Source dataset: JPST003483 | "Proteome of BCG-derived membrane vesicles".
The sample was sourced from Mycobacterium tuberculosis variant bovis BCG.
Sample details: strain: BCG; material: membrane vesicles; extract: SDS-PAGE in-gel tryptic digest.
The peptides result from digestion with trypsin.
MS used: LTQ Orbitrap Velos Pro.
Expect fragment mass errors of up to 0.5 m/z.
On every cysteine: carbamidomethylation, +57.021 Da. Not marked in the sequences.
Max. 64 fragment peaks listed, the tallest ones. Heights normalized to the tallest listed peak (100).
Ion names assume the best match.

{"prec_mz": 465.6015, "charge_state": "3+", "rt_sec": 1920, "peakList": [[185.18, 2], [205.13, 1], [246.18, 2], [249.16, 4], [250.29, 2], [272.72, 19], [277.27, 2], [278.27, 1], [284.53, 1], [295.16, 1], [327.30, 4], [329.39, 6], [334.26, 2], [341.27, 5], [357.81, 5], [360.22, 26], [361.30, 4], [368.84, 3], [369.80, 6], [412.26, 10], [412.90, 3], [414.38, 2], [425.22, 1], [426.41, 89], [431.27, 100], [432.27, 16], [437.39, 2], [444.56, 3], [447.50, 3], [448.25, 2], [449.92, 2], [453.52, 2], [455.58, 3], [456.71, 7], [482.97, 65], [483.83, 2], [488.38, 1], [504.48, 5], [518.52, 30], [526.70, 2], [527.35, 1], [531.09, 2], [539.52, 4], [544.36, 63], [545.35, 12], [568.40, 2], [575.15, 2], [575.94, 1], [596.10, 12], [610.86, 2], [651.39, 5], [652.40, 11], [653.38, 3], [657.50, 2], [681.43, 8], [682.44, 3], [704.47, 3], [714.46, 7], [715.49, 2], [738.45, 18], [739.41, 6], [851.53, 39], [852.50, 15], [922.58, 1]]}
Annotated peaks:
mz,ion
272.72,y5 2+
329.39,y6 2+
341.27,b6 2+
357.81,y7 2+
360.22,y3
361.30,y3 iso1
369.80,b7 2+
426.41,b8 2+
431.27,y4
432.27,y4 iso1
482.97,b9 2+
518.52,b10 2+
544.36,y5
545.35,y5 iso1
681.43,b6
682.44,b6 iso1
714.46,y7
715.49,y7 iso1
738.45,b7
739.41,b7 iso1
851.53,b8
852.50,b8 iso1
Possible identities: {"LHGYPLGILANAR": "99%"}
Modified residues: none
Molecular formula: C64H103N19O16
Error: -0.2 ppm
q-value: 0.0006
Taxon: Mycobacterium tuberculosis
Precursor neutral mass: 1393.783 Da
Order not fixed by the main ion series: L1-L6, N11-R13